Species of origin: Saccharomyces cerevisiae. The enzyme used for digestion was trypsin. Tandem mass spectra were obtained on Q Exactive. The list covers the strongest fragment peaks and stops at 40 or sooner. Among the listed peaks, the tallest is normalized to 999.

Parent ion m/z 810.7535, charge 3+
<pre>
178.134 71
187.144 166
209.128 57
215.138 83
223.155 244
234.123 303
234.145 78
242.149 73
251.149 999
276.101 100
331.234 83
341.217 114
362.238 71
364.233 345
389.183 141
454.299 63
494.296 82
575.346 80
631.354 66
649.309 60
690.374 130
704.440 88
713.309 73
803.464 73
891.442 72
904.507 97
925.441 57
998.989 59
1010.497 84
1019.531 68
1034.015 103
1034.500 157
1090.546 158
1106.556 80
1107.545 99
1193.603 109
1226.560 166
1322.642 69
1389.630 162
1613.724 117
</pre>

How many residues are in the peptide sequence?
Residue count: 21.

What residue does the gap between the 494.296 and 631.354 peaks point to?
Observed difference: 137.058. Matching residue: histidine (H). Residue mass: 137.059.

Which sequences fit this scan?
IHIAGLVISHYTDEYSHYLAK, probability 0.99

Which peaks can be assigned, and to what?
ion	m/z
a2+	223.155
int(IAG)	242.149
b2+	251.149
y3+	331.234
int(AGLV)	341.217
b3+	364.233
y4+	494.296
y5+	631.354
b7+	704.440
b16-H2O++	891.442
y8+	1010.497
y18++	1034.015
y19++	1090.546
y10+	1226.560
y11+	1389.630
y13+	1613.724